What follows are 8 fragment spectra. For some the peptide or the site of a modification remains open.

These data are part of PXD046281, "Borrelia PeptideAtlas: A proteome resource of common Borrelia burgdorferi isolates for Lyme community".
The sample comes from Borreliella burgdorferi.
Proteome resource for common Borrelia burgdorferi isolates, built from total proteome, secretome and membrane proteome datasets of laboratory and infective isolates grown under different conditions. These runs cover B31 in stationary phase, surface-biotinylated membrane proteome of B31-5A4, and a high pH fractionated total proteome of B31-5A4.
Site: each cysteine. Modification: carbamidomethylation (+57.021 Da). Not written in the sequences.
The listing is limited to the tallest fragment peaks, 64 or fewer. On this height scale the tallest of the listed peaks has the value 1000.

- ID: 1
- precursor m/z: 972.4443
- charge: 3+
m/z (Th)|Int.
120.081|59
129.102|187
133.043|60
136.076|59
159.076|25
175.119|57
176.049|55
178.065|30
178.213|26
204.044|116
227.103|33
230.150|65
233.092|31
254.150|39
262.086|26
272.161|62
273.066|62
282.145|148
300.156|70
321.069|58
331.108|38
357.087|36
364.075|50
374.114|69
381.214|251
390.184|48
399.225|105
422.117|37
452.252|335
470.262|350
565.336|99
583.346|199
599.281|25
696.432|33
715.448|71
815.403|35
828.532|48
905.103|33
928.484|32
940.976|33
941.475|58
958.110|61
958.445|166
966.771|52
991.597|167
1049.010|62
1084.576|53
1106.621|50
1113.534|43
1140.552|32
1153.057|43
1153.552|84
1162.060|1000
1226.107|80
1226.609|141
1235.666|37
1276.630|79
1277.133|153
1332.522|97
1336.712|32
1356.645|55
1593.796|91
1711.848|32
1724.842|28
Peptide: (ac)-CCTKPESERMPCTEDYLSLILNR via the M+1 peak
Conf.: 99%
Theoretical neutral mass: 2913.3129 Da; Residues whose order the peaks leave open: S7-E8, P11-C12, S18-N22
Peaks accounted for: imm C(cam) at 133.043 | imm Y at 136.076 | y1 at 175.119 | int(CTK) at 390.184 | int(PESER) at 599.281 | y6 at 715.448 | y7 at 828.532 | y15++ at 940.976 | y15++ 13C at 941.475 | y8 at 991.597 | y17++ at 1049.010 | y9 at 1106.621 | y18++ at 1113.534 | y19-H2O++ at 1153.057 | y19-NH3++ at 1153.552 | y19++ at 1162.060 | y20++ at 1226.107 | y20++ 13C at 1226.609 | y10 at 1235.666 | y21++ at 1276.630 | y21++ 13C at 1277.133 | y11 at 1336.712 | y22++ at 1356.645 | y13 at 1593.796 | y14 at 1724.842

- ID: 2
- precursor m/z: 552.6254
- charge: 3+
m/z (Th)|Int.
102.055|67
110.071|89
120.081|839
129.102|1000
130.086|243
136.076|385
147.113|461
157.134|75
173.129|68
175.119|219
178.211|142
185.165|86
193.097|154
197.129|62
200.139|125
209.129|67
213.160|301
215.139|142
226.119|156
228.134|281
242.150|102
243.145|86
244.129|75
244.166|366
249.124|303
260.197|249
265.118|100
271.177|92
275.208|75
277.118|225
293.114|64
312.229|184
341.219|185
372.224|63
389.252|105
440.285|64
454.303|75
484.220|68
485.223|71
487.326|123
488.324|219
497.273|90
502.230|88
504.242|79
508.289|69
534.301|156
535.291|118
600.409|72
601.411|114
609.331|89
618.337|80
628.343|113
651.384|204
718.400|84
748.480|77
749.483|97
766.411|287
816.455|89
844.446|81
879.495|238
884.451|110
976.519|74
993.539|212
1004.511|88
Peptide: (ac)-LTYENIIN(deam)YLLSR via the M+1 peak
Conf.: 70%
Other possibilities: (ac)-LTYEN(deam)IIN(deam)YLLSR [30%]
Peaks accounted for, taking the likeliest candidate: imm E at 102.055 | imm Y at 136.076 | y1 at 175.119 | y4 at 488.324 | y10-H2O++ at 609.331 | y10++ at 618.337 | y5 at 651.384 | y6 at 766.411 | y7 at 879.495

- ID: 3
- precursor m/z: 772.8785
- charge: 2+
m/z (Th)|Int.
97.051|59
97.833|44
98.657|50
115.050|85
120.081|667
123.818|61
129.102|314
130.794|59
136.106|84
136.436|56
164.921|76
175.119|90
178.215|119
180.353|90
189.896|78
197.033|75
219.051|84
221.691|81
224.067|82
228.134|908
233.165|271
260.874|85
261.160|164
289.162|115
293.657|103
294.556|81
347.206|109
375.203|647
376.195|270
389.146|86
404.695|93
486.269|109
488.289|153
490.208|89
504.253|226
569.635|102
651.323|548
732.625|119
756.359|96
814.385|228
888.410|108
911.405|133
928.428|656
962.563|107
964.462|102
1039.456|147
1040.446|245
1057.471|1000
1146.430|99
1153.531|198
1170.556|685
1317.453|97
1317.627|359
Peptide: (ac)-ALFLENYFQSNR via the M+1 peak
Conf.: 99%
Theoretical neutral mass: 1542.7467 Da; Residues whose order the peaks leave open: A1-L2
Peaks accounted for: imm F at 120.081 | y1 at 175.119 | int(LF-CO) at 233.165 | int(LF) at 261.160 | y2 at 289.162 | y3 at 376.195 | y4 at 504.253 | y5 at 651.323 | y6 at 814.385 | y7-NH3 at 911.405 | y7 at 928.428 | y8-H2O at 1039.456 | y8-NH3 at 1040.446 | y8 at 1057.471 | y9-NH3 at 1153.531 | y9 at 1170.556 | y10 at 1317.627

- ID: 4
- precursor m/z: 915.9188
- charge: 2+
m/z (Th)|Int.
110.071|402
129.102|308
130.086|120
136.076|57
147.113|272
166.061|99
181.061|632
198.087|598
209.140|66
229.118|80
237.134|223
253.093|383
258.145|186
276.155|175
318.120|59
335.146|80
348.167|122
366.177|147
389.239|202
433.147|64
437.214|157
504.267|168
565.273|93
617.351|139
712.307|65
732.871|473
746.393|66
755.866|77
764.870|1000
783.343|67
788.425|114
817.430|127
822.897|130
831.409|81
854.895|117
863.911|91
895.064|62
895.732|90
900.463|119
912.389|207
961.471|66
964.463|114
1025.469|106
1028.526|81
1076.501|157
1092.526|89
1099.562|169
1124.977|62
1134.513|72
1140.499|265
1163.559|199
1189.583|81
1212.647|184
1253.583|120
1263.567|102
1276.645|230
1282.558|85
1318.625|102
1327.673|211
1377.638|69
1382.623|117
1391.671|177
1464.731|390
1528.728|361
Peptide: not identified

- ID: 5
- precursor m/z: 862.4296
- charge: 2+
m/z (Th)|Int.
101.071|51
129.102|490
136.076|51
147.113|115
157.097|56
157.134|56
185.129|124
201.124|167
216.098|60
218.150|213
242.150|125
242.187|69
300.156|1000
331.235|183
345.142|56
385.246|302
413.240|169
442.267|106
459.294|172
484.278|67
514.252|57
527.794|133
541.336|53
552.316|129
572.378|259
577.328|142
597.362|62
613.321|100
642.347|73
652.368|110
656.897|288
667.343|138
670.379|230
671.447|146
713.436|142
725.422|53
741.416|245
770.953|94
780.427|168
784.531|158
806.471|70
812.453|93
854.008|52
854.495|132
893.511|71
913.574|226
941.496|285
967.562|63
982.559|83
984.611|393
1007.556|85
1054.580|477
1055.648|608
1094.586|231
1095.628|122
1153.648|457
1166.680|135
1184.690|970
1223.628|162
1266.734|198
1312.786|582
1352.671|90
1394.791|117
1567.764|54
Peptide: unidentified

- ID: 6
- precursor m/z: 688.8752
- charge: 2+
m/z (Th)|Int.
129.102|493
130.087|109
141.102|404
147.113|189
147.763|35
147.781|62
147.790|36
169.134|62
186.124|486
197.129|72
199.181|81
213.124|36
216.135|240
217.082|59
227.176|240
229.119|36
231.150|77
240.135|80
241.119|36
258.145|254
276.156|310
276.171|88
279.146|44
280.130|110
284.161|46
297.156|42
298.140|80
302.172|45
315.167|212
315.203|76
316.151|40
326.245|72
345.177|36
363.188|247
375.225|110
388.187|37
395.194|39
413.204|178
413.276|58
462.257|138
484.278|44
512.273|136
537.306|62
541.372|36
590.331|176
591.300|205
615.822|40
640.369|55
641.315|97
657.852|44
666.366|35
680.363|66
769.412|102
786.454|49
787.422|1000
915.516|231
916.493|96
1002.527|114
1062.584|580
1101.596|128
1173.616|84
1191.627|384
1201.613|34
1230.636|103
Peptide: not identified

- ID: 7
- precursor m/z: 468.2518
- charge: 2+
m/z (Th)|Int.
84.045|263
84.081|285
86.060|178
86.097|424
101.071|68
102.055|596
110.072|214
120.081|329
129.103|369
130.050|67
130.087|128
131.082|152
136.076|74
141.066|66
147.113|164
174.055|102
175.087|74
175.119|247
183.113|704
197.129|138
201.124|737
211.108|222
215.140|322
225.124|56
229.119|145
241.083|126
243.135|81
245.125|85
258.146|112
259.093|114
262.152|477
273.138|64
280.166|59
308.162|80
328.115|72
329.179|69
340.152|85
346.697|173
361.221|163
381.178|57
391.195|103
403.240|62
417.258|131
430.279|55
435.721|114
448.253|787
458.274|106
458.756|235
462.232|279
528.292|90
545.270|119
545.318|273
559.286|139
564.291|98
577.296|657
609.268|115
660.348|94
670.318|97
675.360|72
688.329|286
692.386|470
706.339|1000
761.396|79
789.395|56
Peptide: no confident match

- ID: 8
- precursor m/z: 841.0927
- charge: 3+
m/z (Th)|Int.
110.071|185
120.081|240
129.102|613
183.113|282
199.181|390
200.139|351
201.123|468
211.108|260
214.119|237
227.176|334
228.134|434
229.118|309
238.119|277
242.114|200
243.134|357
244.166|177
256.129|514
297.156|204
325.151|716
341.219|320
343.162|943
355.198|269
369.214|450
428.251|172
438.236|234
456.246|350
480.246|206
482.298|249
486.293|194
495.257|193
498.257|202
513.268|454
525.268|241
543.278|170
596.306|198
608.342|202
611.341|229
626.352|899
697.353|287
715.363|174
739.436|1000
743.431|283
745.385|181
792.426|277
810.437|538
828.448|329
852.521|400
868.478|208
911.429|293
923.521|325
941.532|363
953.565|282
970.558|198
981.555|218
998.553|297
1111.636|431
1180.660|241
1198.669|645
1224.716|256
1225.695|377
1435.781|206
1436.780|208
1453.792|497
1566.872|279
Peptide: no reliable match